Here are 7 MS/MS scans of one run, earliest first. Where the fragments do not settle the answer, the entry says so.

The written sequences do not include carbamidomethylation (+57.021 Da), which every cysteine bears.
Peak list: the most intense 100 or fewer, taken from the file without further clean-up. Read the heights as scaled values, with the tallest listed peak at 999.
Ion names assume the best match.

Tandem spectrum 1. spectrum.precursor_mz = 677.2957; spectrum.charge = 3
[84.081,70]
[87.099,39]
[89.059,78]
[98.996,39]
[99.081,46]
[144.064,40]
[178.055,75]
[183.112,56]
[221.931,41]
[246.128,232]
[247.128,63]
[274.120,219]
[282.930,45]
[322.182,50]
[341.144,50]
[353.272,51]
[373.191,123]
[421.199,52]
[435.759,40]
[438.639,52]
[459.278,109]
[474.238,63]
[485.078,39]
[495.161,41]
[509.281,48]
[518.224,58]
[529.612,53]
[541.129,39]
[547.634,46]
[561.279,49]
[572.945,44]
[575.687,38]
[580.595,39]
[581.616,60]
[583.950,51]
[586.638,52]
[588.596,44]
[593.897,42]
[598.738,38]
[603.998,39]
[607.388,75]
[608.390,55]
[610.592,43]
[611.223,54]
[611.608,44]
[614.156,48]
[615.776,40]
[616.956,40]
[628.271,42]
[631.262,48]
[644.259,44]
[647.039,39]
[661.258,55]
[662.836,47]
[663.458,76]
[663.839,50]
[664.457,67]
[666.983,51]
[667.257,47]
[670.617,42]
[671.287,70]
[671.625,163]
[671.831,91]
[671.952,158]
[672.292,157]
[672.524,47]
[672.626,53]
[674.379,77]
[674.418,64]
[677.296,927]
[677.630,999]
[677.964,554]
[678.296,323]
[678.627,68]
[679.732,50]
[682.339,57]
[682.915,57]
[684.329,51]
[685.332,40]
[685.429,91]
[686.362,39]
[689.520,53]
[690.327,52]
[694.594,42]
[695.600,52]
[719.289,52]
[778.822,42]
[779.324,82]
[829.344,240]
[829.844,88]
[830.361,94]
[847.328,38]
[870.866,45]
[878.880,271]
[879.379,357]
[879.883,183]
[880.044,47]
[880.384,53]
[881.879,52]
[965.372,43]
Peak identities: y13^2 = 778.822 | y14^2 +T = 829.344 | y15^2 +V = 878.880 | b2 +CL = 274.120 | b3 +V = 373.191 | b4 +T = 474.238 | b7^2 +TEH = 421.199 | y12-18^2 = 719.289 | a2 = 246.128 | prec-18^3 = 671.287 | prec-17^3 = 671.625 | prec^3 = 677.296 | prec^3 M+1 = 677.630 | prec^3 M+2 = 677.964 | prec^3 M+3 = 678.296 | y14^2 M+1 = 829.844 | y15^2 M+1 = 879.379 | y15^2 M+2 = 879.883 | y15^2 M+3 = 880.384
Best candidate: CLVTTEHHGEGDQDEFR
Assignment confidence: 0.90
Alternative assignments: nothing close

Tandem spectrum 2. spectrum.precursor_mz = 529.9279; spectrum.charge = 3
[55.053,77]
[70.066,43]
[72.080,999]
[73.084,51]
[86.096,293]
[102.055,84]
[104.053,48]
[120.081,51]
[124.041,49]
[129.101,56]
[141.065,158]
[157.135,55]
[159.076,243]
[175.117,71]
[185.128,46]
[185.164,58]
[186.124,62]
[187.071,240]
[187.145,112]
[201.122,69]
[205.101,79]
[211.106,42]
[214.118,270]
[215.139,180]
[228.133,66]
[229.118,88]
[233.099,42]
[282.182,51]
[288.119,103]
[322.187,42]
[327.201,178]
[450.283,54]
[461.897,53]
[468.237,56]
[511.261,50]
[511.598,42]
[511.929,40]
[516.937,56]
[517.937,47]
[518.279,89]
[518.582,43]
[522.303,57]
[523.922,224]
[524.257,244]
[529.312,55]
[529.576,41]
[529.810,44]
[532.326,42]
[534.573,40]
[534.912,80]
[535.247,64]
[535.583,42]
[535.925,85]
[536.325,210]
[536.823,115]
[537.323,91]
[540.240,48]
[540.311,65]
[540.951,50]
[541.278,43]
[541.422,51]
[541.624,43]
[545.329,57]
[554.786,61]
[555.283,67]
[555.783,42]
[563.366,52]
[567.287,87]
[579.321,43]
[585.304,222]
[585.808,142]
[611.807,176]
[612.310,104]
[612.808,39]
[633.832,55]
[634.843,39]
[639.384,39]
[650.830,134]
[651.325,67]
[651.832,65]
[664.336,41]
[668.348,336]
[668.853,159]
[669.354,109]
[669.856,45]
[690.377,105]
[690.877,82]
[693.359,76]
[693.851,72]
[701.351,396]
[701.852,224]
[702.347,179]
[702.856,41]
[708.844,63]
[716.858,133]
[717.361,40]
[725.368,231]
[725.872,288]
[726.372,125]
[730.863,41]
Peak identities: y1 +R = 175.117 | y4 +PFL = 532.326 | y10^2 = 585.304 | y11^2 +M = 650.830 | y12^2 +T = 701.351 | b2 +GE = 187.071 | b3 +T = 288.119 | a2 = 159.076 | prec-18^3 = 523.922 | prec-17^3 = 524.257 | imm P = 70.066 | imm L/I = 86.096 | imm E = 102.055 | imm M = 104.053 | imm F = 120.081 | y10^2 M+1 = 585.808 | y12^2 M+1 = 701.852
Best candidate: GETMDLQHGSPFLR
Assignment confidence: 0.90
Alternative assignments: nothing close

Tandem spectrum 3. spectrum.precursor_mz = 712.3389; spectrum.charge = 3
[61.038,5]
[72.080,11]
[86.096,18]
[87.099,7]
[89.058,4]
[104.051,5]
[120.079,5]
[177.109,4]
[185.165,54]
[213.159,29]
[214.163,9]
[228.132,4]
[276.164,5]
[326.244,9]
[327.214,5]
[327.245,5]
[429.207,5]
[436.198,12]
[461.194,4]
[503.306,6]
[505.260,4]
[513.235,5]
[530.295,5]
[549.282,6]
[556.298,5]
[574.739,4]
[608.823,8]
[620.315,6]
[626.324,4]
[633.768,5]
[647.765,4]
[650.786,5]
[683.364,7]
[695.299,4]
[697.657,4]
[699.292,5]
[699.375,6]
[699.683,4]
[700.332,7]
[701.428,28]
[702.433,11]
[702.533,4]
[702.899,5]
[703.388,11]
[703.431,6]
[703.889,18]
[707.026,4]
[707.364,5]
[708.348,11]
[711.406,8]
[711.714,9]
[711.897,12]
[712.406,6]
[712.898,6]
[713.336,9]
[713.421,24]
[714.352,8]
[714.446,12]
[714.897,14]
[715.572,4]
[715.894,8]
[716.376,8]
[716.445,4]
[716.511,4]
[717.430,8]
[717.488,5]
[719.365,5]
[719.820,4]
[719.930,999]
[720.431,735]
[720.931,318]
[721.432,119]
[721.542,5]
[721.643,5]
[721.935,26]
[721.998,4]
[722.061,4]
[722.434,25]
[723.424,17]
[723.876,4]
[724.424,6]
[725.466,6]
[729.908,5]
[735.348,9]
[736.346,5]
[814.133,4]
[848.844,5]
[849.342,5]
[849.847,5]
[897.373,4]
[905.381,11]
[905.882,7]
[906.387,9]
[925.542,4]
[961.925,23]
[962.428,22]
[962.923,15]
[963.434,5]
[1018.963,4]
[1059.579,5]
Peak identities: y2 +TR = 276.164 | y3 +C = 436.198 | y4 +L = 549.282 | y5 +A = 620.315 | y6 +D = 735.348 | y14^2 = 848.844 | y15^2 +I = 905.381 | y16^2 +I = 961.925 | b2 +VI = 213.159 | b3 +I = 326.244 | b10^2 = 556.298 | a2 = 185.165 | imm V = 72.080 | imm L/I = 86.096 | imm M = 104.051 | b2 M+1 = 214.163 | y6 M+1 = 736.346 | y14^2 M+1 = 849.342 | y14^2 M+2 = 849.847 | y15^2 M+1 = 905.882 | y15^2 M+2 = 906.387 | y16^2 M+1 = 962.428 | y16^2 M+2 = 962.923
Best candidate: VIIITSHSMEECDALCTR
Assignment confidence: 0.60
Alternative assignments: nothing close

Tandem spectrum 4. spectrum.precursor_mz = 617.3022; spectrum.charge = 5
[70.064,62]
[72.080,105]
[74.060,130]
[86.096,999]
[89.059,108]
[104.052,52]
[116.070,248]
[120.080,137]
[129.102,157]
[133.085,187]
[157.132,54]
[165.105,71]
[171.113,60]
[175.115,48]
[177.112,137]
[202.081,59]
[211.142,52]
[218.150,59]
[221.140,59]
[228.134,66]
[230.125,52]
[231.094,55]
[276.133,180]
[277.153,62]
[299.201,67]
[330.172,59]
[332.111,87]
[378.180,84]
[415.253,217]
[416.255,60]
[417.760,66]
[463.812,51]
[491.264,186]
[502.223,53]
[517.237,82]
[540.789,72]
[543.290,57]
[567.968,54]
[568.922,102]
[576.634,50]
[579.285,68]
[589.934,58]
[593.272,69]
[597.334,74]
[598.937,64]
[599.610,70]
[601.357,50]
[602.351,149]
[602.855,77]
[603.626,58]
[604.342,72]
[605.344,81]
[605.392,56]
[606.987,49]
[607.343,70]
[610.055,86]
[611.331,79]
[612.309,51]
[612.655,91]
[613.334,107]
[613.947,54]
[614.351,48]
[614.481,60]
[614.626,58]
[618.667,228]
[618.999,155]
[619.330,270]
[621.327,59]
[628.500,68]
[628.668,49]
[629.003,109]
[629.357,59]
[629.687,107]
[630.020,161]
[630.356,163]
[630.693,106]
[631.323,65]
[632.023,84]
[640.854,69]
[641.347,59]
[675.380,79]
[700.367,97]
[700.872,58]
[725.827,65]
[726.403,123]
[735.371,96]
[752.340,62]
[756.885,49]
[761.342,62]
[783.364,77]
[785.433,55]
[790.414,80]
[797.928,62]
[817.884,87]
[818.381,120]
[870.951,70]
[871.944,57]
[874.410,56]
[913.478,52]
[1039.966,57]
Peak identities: y1^2 +K = 74.060 | y2 +A = 218.150 | y3 +C = 378.180 | y4 +I = 491.264 | y5 +I = 604.342 | y6 +A = 675.380 | y7 +D = 790.414 | b8^2 = 517.237 | b12^2 = 725.827 | b13^2 +A = 761.342 | b14^2 +L = 817.884 | b15^2 +L = 874.410 | b18^2 +TDD = 1039.966 | y1-18 = 129.102 | b10-18^2 = 593.272 | b13-18^2 = 752.340 | int TDD = 332.111 | imm V = 72.080 | imm L/I = 86.096 | b14^2 M+1 = 818.381
Best candidate: LQDKNHCHVACSALLTDDLTDAIICAK
Assignment confidence: 0.99
Alternative assignments: nothing close

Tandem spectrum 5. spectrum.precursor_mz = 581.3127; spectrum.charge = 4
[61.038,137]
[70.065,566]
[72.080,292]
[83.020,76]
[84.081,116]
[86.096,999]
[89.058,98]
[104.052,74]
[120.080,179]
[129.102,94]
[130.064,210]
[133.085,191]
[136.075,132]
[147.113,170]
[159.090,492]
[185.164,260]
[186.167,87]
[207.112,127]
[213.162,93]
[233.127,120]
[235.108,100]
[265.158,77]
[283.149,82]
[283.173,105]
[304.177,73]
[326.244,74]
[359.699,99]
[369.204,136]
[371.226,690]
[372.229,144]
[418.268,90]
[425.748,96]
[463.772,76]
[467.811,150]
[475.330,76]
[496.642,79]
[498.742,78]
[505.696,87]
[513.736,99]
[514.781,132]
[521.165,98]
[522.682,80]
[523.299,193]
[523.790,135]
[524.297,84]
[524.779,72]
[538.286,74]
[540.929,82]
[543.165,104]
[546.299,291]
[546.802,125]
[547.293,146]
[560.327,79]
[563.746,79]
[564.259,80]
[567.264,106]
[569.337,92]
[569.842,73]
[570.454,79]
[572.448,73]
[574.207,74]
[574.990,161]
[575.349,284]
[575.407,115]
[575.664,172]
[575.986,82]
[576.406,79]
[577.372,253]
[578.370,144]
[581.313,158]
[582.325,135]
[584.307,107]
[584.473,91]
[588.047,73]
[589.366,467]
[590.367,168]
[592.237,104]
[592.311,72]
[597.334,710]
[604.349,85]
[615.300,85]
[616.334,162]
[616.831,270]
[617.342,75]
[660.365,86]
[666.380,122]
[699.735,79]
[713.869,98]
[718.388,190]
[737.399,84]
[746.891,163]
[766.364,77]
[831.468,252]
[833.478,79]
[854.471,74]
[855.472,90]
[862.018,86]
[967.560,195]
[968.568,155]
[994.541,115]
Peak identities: y1 +K = 147.113 | y4 +IAS = 418.268 | y5 +W = 604.349 | y6 +N = 718.388 | y6^2 = 359.699 | y7 +L = 831.468 | y8 +Y = 994.541 | y9^2 +P = 546.299 | b10^2 = 523.299 | b11^2 +W = 616.334 | y1-18 = 129.102 | b9-18^2 = 463.772 | b10-17^2 = 514.781 | b13-18^2 = 737.399 | prec^4 = 581.313 | imm P = 70.065 | imm V = 72.080 | imm K-17 = 84.081 | imm L/I = 86.096 | imm Y = 136.075 | imm W = 159.090 | y9^2 M+1 = 546.802
Best candidate: AKRPGVYTATWPYLNWIASK
Assignment confidence: 0.90
Alternative assignments: nothing close

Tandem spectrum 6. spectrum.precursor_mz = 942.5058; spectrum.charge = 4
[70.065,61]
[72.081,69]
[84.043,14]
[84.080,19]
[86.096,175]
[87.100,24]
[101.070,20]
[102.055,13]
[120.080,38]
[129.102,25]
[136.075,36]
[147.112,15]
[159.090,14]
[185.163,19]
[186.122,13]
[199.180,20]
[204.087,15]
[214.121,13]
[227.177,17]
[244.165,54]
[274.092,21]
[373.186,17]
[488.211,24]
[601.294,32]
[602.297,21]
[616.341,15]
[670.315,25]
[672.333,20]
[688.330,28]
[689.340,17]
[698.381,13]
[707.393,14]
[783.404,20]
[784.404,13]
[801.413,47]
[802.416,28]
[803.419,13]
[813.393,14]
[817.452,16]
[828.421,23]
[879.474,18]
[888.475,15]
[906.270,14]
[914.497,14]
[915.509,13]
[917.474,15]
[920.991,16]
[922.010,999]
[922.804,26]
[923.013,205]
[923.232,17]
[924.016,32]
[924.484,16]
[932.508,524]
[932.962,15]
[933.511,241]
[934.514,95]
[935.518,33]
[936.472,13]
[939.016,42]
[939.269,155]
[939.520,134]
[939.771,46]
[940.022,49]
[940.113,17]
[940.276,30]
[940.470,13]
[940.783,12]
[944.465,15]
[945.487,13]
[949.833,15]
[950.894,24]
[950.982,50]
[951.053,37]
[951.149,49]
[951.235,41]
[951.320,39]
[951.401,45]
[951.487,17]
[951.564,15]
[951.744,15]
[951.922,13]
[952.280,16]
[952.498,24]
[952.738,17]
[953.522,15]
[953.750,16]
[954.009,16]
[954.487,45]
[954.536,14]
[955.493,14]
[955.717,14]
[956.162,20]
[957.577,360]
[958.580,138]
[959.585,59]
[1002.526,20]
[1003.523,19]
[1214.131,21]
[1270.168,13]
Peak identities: y1 +K = 147.112 | y2 +P = 244.165 | y7 = 817.452 | y8 +A = 888.475 | y9 +N = 1002.526 | b5 = 616.341 | y1-18 = 129.102 | a2 = 185.163 | imm P = 70.065 | imm V = 72.081 | imm E-18 = 84.043 | imm K-17 = 84.080 | imm L/I = 86.096 | imm Q = 101.070 | imm E = 102.055 | imm F = 120.080 | imm L/I M+1 = 87.100 | y9 M+1 = 1003.523
Best candidate: LVQFQAPHLMGPHLGLESQAGGGVINLNAFDPTLPK
Assignment confidence: 0.60
Alternative assignments: nothing close

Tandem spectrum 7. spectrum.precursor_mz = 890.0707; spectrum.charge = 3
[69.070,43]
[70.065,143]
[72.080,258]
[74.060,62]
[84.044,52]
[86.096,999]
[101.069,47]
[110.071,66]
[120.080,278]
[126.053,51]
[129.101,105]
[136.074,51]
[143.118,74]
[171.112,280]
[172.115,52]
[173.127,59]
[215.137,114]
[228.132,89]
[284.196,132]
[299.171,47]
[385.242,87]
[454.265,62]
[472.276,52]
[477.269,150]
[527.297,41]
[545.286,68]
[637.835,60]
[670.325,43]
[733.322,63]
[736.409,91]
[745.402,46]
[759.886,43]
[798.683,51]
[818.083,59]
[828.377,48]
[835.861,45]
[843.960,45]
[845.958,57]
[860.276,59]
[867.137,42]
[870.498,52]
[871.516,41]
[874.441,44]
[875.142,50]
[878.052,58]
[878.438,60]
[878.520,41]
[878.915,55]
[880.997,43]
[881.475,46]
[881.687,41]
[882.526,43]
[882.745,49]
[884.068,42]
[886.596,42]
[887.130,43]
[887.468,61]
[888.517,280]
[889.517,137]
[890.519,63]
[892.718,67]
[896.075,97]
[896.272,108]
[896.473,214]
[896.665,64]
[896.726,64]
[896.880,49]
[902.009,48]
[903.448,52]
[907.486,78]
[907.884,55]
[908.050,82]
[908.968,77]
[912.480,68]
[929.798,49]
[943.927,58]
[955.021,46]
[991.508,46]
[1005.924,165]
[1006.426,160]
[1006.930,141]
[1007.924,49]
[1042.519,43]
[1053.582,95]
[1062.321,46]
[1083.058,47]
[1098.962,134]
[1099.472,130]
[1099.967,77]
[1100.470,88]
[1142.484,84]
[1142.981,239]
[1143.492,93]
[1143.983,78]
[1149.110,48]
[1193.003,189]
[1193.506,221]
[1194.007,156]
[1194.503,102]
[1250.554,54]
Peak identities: y1^2 +K = 74.060 | y11^2 = 733.322 | y16^2 = 1005.924 | y17^2 +W = 1098.962 | y18^2 +S = 1142.484 | y19^2 +T = 1193.003 | b2 +GL = 171.112 | b3 +I = 284.196 | b4 +T = 385.242 | b5 +S = 472.276 | y1-18 = 129.101 | b5-18 = 454.265 | a2 = 143.118 | prec-18^3 = 884.068 | imm E-18 = 84.044 | imm L/I = 86.096 | imm H = 110.071 | imm Y = 136.074 | b2 M+1 = 172.115 | y16^2 M+1 = 1006.426 | y16^2 M+2 = 1006.930 | y17^2 M+1 = 1099.472 | y17^2 M+2 = 1099.967 | y17^2 M+3 = 1100.470 | y19^2 M+1 = 1193.506 | y19^2 M+2 = 1194.007 | y19^2 M+3 = 1194.503
Best candidate: GLITSWGDMEIMWNHMYDNNLK
Assignment confidence: 0.90
Alternative assignments: nothing close

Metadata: The sample was sourced from Equus caballus. The study examines how cryopreservation changes the proteome of stallion spermatozoa. It uses a split-sample design: each ejaculate was divided into a fresh aliquot and a frozen-thawed aliquot. Samples were pooled per stallion before LC-MS/MS proteomics. Conditions of this sample: material: spermatozoa; method: UHPLC-Q-TOF MS/MS, positive mode. Protease used: trypsin. Frag. method: CID.